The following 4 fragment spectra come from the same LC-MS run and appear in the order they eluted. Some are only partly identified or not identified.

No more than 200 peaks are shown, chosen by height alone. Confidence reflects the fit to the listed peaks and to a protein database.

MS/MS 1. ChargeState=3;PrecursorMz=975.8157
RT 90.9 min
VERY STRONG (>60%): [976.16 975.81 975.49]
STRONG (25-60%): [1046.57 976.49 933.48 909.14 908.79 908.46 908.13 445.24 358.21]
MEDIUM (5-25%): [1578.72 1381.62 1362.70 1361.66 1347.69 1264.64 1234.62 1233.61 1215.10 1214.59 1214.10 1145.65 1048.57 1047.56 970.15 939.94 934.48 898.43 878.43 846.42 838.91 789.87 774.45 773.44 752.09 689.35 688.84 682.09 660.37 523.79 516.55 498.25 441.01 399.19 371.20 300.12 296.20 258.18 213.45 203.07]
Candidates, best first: {"SDPVVSYRETVSEESNVLC(cam)LSKSPNK via the M+1 peak": "99%"}
Formula: C123H202N34O46S; Organism: Mus musculus; Residues the ladder does not order: S1-D2, S6-V11, S12-E14, S15-N16, S21-K22, P24-K26
Peak identities: b_2+ at 203.07, internal-PVV at 296.20, b_3+ at 300.12, y_3+ at 358.21, a_4+ at 371.20, b_4+ at 399.19, y_4+ at 445.24, b_5+ at 498.25, y_9++ at 523.79, y_6+ at 660.37, y_7+ at 773.44, y_7+ isotope at 774.45, b_14++ at 789.87, y_15++ at 846.42, y_24+++ at 908.13, y_24+++ isotope at 908.46, y_24+++ 2nd isotope at 908.79, y_8+ at 933.48, y_8+ isotope at 934.48, b_17++ at 939.94, y_9+ at 1046.57, y_10+ at 1145.65, y_21++ at 1214.10, y_21++ isotope at 1214.59, y_21++ 2nd isotope at 1215.10, b_11+ at 1233.61, b_11+ isotope at 1234.62, y_24++ at 1361.66, b_14+ at 1578.72

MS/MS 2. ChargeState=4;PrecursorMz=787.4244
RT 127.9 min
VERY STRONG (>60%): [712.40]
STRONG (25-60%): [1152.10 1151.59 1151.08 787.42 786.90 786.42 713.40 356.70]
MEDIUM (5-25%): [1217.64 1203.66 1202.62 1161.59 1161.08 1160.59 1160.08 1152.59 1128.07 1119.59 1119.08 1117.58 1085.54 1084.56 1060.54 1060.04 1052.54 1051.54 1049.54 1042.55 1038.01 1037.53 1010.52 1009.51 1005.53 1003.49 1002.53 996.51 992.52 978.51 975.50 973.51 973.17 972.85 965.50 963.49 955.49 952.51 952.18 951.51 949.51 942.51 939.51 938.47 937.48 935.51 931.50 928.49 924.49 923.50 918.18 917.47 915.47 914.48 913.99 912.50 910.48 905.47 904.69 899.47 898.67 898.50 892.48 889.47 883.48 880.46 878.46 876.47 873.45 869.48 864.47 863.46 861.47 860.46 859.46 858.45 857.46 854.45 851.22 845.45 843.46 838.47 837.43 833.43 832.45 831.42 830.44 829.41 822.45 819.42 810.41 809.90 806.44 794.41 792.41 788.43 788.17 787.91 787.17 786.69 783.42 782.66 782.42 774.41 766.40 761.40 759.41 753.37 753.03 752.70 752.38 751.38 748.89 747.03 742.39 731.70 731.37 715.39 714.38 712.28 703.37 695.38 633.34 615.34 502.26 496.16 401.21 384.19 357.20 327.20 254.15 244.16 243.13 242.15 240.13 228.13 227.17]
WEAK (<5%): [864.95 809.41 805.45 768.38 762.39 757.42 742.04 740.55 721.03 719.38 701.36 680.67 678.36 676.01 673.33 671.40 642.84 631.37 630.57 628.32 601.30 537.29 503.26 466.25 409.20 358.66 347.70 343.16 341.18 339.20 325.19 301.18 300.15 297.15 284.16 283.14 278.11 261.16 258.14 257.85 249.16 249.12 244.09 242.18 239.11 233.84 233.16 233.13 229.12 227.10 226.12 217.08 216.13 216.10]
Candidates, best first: {"NLTQEEM(ox)QRMSTRVLLATLSIPITPER via the M+3 peak": "50%", "NLTQEEMQRM(ox)STRVLLATLSIPITPER via the M+3 peak": "40%"}
The peaks do not settle the modification site.
Organism: Mus musculus
Peak identities (top candidate): b_2+ at 228.13, a_3+ at 301.18, y_6-H2O++ at 347.70, y_6++ at 356.70, y_6++ isotope at 357.20, y_3-NH3+ at 384.19, y_3+ at 401.21, y_4+ at 502.26, y_4+ isotope at 503.26, y_5+ at 615.34, b_17+++ at 673.33, y_6-NH3+ at 695.38, y_6+ at 712.40, y_6+ isotope at 713.40, p-NH3++++ at 782.42, y_8+ at 912.50, y_25+++ at 972.85, b_17++ at 1009.51, y_26+++ at 1010.52, b_18-NH3++ at 1051.54, b_18++ at 1060.04, b_18++ isotope at 1060.54, b_20-H2O++ at 1151.08, b_20-H2O++ isotope at 1151.59, b_20-H2O++ 2nd isotope at 1152.10, b_20-H2O++ 3rd isotope at 1152.59, b_20++ at 1160.08, b_20++ isotope at 1160.59, b_20++ 2nd isotope at 1161.08, b_20++ 3rd isotope at 1161.59

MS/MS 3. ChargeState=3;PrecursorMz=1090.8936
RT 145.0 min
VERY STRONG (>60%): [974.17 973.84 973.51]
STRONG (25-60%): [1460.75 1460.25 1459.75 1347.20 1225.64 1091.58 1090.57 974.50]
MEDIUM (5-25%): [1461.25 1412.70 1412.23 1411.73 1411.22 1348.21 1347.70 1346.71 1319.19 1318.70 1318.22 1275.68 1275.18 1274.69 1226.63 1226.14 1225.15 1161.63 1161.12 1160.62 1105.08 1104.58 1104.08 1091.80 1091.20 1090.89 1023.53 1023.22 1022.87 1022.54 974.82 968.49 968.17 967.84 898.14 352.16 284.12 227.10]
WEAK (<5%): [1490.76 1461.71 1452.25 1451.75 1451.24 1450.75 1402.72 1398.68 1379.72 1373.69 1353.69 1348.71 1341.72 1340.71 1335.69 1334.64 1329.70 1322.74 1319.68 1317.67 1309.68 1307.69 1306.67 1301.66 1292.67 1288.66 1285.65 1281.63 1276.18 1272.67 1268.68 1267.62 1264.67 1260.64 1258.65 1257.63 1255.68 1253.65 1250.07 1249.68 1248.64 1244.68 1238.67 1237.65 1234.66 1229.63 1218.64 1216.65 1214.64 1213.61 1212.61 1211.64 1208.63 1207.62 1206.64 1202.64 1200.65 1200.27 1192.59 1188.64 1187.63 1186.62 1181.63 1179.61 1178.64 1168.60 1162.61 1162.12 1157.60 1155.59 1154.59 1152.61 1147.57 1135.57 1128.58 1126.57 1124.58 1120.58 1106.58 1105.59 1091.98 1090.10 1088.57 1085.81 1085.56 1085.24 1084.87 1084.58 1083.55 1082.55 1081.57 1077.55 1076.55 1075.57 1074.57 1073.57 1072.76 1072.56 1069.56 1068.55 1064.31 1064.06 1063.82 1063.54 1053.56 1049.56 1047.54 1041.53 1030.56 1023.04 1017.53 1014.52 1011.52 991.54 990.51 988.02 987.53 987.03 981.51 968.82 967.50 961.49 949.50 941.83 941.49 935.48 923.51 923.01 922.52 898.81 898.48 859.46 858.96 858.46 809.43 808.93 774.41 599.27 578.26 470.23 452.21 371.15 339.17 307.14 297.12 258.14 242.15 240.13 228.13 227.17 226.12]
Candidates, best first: {"FGFPEGSVELYAEKVATRGLC(cam)AIAQAESLR via the M+1 peak": "99%"}
Formula: C145H229N39O45S; Organism: Mus musculus; Residues the ladder does not order: G2-F3, G6-S7, A16-R18, G19-L20, C21-I23, A24-R30
Peak identities: internal-PEG at 284.12, b_3+ at 352.16, internal-PEGS at 371.15, internal-PEGSV at 470.23, b_5+ at 578.26, internal-PEGSVE at 599.27, y_7+ at 774.41, y_15++ at 808.93, y_15++ isotope at 809.43, y_16++ at 858.46, y_16++ isotope at 858.96, y_16++ 2nd isotope at 859.46, y_17++ at 922.52, y_17++ isotope at 923.01, y_17++ 2nd isotope at 923.51, y_9-NH3+ at 941.49, y_18++ at 987.03, y_18++ isotope at 987.53, y_19++ at 1022.54, y_19++ isotope at 1023.04, y_29+++ at 1041.53, b_20++ at 1076.55, p-NH3+++ at 1084.87, y_20++ at 1104.08, y_20++ isotope at 1104.58, y_20++ 2nd isotope at 1105.08, y_20++ 3rd isotope at 1105.59, b_21-H2O++ at 1147.57, y_21++ at 1160.62, y_21++ isotope at 1161.12, y_21++ 2nd isotope at 1161.63, y_21++ 3rd isotope at 1162.12, y_11-NH3+ at 1214.64, y_22-NH3++ at 1216.65, y_22++ at 1225.15, y_22++ isotope at 1225.64, y_22++ 2nd isotope at 1226.14, b_23++ at 1248.64, y_23++ at 1274.69, y_23++ isotope at 1275.18, y_23++ 2nd isotope at 1275.68, y_23++ 3rd isotope at 1276.18, y_12+ at 1288.66, y_24-NH3++ at 1309.68, y_25++ at 1346.71, y_25++ isotope at 1347.20, y_25++ 2nd isotope at 1347.70, y_25++ 3rd isotope at 1348.21, y_26-NH3++ at 1402.72, y_26++ at 1411.22, y_26++ isotope at 1411.73, y_26++ 2nd isotope at 1412.23, y_27-H2O++ at 1450.75, y_27-H2O++ isotope at 1451.24, y_27-H2O++ 2nd isotope at 1451.75, y_27-H2O++ 3rd isotope at 1452.25, y_27++ at 1459.75, y_27++ isotope at 1460.25, y_27++ 2nd isotope at 1460.75, y_27++ 3rd isotope at 1461.25

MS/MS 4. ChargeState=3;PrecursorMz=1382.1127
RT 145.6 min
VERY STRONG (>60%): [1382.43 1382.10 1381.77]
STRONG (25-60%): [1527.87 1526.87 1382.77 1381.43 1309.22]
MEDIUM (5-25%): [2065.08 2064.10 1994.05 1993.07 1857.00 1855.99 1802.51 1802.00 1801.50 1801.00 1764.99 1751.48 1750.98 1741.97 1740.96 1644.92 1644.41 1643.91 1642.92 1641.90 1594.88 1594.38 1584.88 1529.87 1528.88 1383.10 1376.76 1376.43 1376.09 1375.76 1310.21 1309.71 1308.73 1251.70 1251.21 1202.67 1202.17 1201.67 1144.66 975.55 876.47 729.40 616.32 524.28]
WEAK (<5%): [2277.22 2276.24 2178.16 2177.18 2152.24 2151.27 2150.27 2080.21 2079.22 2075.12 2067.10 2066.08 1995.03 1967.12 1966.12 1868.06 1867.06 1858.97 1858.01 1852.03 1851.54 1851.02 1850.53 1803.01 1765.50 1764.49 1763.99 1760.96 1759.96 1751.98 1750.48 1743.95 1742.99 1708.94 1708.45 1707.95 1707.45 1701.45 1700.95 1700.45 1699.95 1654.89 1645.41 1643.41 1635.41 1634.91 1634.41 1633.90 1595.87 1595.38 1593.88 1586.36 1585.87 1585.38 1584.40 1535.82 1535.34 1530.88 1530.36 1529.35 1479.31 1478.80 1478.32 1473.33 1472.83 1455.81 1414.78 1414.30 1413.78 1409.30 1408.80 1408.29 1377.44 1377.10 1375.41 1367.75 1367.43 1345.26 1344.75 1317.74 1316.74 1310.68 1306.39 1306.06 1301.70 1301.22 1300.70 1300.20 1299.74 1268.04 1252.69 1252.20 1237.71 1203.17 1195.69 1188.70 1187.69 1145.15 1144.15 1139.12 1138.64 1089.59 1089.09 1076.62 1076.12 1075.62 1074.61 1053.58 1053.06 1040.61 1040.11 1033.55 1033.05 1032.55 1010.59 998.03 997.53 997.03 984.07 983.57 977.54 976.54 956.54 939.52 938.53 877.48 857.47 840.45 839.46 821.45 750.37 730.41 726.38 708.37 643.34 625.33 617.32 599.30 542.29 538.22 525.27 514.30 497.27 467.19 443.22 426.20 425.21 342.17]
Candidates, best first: {"AGVNTVTTLVENKKAQLVVIAHDVDPIELVVFLPALC(cam)R via the M+2 peak": "99%"}
Formula: C187H313N49O54S; Organism: Mus musculus; Residues the ladder does not order: A1-N4, N12-K13, L17-V18, P26-I27, P34-R38
Peak identities: b_4+ at 342.17, b_5-H2O+ at 425.21, b_5-NH3+ at 426.20, b_5+ at 443.22, internal-HDVD at 467.19, a_6+ at 514.30, b_6-H2O+ at 524.28, b_6-NH3+ at 525.27, b_6+ at 542.29, y_5-NH3+ at 599.30, y_5+ at 616.32, y_5+ isotope at 617.32, b_7-H2O+ at 625.33, b_7+ at 643.34, b_8-H2O+ at 726.38, y_6+ at 729.40, y_6+ isotope at 730.41, y_14++ at 821.45, b_9-H2O+ at 839.46, b_9+ at 857.47, y_7+ at 876.47, y_7+ isotope at 877.48, b_10-H2O+ at 938.53, b_10-NH3+ at 939.52, b_10+ at 956.54, y_8+ at 975.55, y_8+ isotope at 976.54, b_19++ at 983.57, b_19++ isotope at 984.07, y_17++ at 997.03, y_17++ isotope at 997.53, y_17++ 2nd isotope at 998.03, y_18++ at 1032.55, y_18++ isotope at 1033.05, y_18++ 2nd isotope at 1033.55, b_20++ at 1040.11, b_20++ isotope at 1040.61, y_9+ at 1074.61, b_21++ at 1075.62, b_21++ isotope at 1076.12, b_21++ 2nd isotope at 1076.62, y_19++ at 1089.09, y_19++ isotope at 1089.59, y_20++ at 1138.64, b_22++ at 1144.15, b_22++ isotope at 1144.66, b_22++ 2nd isotope at 1145.15, y_10+ at 1187.69, y_10+ isotope at 1188.70, b_23++ at 1201.67, b_23++ isotope at 1202.17, b_23++ 2nd isotope at 1202.67, b_23++ 3rd isotope at 1203.17, b_24++ at 1251.21, b_24++ isotope at 1251.70, b_24++ 2nd isotope at 1252.20, b_24++ 3rd isotope at 1252.69, y_23-H2O++ at 1299.74, b_25-NH3++ at 1300.20, b_25-NH3++ isotope at 1300.70, b_25++ at 1308.73, b_25++ isotope at 1309.22, b_25++ 2nd isotope at 1309.71, b_25++ 3rd isotope at 1310.21, b_13-NH3+ at 1310.68, y_11+ at 1316.74, y_11+ isotope at 1317.74, p-H2O+++ at 1375.41, p-NH3+++ at 1375.76, p-NH3+++ isotope at 1376.09, p-NH3+++ 2nd isotope at 1376.43, p-NH3+++ 3rd isotope at 1376.76, y_25++ at 1408.29, y_25++ isotope at 1408.80, y_25++ 2nd isotope at 1409.30, b_27++ at 1413.78, b_14+ at 1455.81, b_28++ at 1478.32, b_15+ at 1526.87, b_15+ isotope at 1527.87, b_15+ 2nd isotope at 1528.88, y_27++ at 1529.35, b_15+ 3rd isotope at 1529.87, b_30++ at 1584.40, y_28-H2O++ at 1584.88, y_28-H2O++ isotope at 1585.38, y_28-H2O++ 2nd isotope at 1585.87, y_28-H2O++ 3rd isotope at 1586.36, y_28++ at 1593.88, y_28++ isotope at 1594.38, y_28++ 2nd isotope at 1594.88, y_28++ 3rd isotope at 1595.38, b_31++ at 1633.90, b_31++ isotope at 1634.41, b_31++ 2nd isotope at 1634.91, b_31++ 3rd isotope at 1635.41, y_14+ at 1641.90, b_16+ at 1654.89, y_30++ at 1699.95, y_30++ isotope at 1700.45, y_30++ 2nd isotope at 1700.95, y_30++ 3rd isotope at 1701.45, b_32++ at 1707.45, b_32++ isotope at 1707.95, b_32++ 2nd isotope at 1708.45, b_32++ 3rd isotope at 1708.94, y_15+ at 1740.96, y_15+ isotope at 1741.97, y_31++ at 1750.48, y_31++ isotope at 1750.98, y_31++ 2nd isotope at 1751.48, y_31++ 3rd isotope at 1751.98, b_33++ at 1763.99, b_33++ isotope at 1764.49, b_33++ 2nd isotope at 1764.99, b_33++ 3rd isotope at 1765.50, y_32++ at 1801.00, y_32++ isotope at 1801.50, y_32++ 2nd isotope at 1802.00, y_32++ 3rd isotope at 1802.51, y_33++ at 1850.53, y_33++ isotope at 1851.02, y_16+ at 1855.99, y_16+ isotope at 1857.00, y_16+ 2nd isotope at 1858.01, b_18+ at 1867.06, b_18+ isotope at 1868.06, b_19+ at 1966.12, b_19+ isotope at 1967.12, y_17+ at 1993.07, y_18+ at 2064.10, y_18+ isotope at 2065.08, y_18+ 2nd isotope at 2066.08, y_18+ 3rd isotope at 2067.10, b_20+ at 2079.22, b_20+ isotope at 2080.21, b_21+ at 2150.27, b_21+ isotope at 2151.27, y_19+ at 2177.18, y_20+ at 2276.24, y_20+ isotope at 2277.22

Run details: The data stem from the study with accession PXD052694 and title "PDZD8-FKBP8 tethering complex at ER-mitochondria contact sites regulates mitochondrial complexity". Sample source (organism): Mus musculus. Conditions of this sample: strain: Neuro2a; material: cells; genotype: Pdzd8-V5-TurboID knock-in; treatment: biotin; dose: 50 µM; time: 30 min; medium: DMEM complete; extract: streptavidin-enriched biotinylated peptides. Cleaved with trypsin. The measurements were made on Q Exactive.